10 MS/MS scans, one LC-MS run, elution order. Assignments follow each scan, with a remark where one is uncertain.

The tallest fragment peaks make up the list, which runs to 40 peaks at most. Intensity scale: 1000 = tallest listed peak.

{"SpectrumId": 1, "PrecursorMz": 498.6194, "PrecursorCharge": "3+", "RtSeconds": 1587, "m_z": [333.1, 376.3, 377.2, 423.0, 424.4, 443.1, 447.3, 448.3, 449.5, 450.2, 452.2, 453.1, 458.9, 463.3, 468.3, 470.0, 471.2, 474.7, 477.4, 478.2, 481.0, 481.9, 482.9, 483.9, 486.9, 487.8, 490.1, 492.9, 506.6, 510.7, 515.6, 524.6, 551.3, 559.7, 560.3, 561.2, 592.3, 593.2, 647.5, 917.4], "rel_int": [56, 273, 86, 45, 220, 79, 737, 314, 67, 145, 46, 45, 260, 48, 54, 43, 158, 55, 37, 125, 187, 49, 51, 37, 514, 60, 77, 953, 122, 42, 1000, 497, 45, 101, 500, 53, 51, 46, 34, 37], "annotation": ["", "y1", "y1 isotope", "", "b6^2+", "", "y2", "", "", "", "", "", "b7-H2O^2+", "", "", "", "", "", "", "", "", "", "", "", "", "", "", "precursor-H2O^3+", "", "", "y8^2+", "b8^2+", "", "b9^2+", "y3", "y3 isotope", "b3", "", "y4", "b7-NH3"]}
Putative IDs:
- (tmt)-SM(ox)QPGTSLAK(tmt) (99%)

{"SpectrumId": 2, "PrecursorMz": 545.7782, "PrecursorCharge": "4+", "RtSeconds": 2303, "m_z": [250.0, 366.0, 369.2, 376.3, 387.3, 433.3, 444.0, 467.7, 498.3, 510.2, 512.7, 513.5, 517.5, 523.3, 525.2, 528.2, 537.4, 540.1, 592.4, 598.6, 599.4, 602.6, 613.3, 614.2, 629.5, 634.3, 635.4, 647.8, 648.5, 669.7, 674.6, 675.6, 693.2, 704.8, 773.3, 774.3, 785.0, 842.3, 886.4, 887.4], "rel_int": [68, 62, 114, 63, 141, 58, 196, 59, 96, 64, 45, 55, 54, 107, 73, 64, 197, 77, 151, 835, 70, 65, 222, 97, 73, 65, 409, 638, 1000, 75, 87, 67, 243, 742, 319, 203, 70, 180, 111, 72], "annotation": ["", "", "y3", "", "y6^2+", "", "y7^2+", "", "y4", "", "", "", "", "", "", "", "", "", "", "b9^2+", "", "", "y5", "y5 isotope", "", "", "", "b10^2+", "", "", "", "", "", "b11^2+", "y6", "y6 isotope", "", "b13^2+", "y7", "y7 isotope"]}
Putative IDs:
- (tmt)-ALC(cam)RPGPDVVIC(cam)DEGHR (99%)

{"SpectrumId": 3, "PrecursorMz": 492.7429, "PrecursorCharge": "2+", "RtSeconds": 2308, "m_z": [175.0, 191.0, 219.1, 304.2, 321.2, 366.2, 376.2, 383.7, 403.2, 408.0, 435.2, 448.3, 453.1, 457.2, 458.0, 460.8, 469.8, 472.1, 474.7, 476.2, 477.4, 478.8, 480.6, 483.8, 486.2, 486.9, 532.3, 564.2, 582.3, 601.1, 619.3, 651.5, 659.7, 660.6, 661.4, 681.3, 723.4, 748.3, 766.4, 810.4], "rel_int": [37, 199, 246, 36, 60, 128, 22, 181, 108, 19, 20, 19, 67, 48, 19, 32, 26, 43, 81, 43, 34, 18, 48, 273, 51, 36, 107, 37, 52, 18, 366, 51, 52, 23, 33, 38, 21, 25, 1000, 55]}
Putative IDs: unidentified

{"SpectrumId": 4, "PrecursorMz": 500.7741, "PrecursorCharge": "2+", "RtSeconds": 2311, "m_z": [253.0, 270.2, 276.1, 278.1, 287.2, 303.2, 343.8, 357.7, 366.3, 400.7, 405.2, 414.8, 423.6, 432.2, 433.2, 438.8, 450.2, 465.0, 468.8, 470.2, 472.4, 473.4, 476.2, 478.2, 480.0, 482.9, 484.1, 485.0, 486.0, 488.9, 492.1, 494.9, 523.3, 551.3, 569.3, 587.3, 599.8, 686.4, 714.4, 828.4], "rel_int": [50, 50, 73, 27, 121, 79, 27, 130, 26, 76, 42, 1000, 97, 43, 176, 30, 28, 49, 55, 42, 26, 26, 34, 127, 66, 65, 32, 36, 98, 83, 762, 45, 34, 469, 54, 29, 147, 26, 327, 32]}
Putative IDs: no peptide assigned

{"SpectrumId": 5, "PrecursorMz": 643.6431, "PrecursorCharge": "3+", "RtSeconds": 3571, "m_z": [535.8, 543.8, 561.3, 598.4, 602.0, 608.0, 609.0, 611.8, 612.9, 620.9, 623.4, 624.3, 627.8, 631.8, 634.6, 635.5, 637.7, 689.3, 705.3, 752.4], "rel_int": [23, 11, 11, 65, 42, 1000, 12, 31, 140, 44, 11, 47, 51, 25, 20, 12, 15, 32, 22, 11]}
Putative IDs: no confident match

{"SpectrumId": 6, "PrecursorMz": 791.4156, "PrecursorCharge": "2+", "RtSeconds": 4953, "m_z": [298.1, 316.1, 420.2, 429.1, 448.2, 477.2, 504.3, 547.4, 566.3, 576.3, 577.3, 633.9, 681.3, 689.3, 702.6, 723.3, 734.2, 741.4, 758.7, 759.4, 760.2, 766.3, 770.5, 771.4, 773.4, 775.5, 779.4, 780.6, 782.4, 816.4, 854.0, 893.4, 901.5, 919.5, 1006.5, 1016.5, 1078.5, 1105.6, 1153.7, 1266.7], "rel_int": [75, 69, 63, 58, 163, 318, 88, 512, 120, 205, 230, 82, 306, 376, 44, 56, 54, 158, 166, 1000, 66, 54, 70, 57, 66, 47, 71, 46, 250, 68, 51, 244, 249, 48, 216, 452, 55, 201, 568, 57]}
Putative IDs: unidentified

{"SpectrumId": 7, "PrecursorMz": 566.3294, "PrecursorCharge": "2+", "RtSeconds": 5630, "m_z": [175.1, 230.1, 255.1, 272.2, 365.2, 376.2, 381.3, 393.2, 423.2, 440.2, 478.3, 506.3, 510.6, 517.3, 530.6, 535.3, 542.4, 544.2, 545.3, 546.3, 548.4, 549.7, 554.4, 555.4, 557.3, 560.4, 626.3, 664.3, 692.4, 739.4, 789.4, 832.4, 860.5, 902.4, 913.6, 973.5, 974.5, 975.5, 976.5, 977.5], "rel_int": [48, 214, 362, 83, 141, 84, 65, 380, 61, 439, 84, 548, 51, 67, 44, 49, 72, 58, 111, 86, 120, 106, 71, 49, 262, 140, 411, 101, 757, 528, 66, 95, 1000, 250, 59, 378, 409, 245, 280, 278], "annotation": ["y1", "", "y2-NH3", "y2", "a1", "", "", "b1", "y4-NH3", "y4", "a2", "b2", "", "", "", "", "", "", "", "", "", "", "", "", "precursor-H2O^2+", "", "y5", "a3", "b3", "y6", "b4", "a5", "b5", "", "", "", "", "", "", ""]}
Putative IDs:
- (tmt)-YLWPAPR (99%)

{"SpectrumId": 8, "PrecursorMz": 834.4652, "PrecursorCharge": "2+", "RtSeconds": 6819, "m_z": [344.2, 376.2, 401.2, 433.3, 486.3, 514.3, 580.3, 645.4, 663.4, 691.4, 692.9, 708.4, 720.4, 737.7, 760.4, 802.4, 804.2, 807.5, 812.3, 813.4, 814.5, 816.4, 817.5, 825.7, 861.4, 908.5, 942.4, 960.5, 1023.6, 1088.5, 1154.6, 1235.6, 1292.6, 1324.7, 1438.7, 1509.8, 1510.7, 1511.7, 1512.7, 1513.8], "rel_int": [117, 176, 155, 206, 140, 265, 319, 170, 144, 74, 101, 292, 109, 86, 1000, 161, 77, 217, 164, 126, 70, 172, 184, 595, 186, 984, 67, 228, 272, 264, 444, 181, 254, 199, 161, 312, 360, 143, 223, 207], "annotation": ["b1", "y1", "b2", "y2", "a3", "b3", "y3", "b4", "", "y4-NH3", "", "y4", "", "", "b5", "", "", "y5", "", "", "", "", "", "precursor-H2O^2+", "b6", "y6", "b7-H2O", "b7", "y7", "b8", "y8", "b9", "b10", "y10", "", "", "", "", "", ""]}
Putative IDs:
- (tmt)-NGIMDTVQFGK(tmt) (99%)

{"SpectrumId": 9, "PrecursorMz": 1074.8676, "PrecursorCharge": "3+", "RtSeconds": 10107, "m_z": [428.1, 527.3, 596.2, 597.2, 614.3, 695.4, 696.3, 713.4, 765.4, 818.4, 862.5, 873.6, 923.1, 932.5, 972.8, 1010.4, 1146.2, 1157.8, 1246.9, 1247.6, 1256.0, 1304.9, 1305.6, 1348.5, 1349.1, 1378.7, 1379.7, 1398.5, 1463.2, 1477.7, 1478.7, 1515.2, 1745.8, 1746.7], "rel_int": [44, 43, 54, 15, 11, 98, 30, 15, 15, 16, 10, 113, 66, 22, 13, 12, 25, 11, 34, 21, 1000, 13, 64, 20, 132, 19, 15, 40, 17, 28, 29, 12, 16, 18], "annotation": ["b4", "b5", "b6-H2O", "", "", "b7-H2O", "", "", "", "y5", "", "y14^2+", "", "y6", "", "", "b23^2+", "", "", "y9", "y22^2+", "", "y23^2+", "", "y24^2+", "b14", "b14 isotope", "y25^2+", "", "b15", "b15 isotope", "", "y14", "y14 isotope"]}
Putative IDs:
- (ac)-ANAEVSVPVGDVVVVPTEGNEGENPEDTK(tmt) (90%)

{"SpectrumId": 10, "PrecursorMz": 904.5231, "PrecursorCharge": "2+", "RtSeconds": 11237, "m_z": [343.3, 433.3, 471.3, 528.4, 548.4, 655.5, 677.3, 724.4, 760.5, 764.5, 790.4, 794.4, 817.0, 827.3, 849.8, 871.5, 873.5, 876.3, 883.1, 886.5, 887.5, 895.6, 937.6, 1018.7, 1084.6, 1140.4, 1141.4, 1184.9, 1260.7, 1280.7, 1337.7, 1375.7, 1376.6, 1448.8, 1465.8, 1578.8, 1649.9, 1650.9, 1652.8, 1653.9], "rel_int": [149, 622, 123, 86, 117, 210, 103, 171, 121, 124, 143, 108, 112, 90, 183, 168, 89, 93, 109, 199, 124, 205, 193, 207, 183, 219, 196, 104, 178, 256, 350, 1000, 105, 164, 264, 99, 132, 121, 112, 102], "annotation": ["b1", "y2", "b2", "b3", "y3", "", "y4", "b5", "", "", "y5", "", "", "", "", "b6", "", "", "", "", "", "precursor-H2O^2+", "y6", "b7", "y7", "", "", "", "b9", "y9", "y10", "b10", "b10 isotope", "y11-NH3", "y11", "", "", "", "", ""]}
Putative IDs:
- (tmt)-IQGPVFFLEDGK(tmt) (99%)

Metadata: The sample was sourced from Homo sapiens. Experimental condition: run type: fraction series; strain: Jurkat; material: cells; health: T-cell acute lymphoblastic leukemia cell line; time: 4 hours; tmt channels: vehicle (DMSO) x3, ALV1 1 µM, ALV2 1 µM; fraction: 2. Digest: trypsin. Recorded with CID fragmentation (instrument: Orbitrap Fusion Lumos). Fragment masses are of low resolution, good to about 0.5 m/z.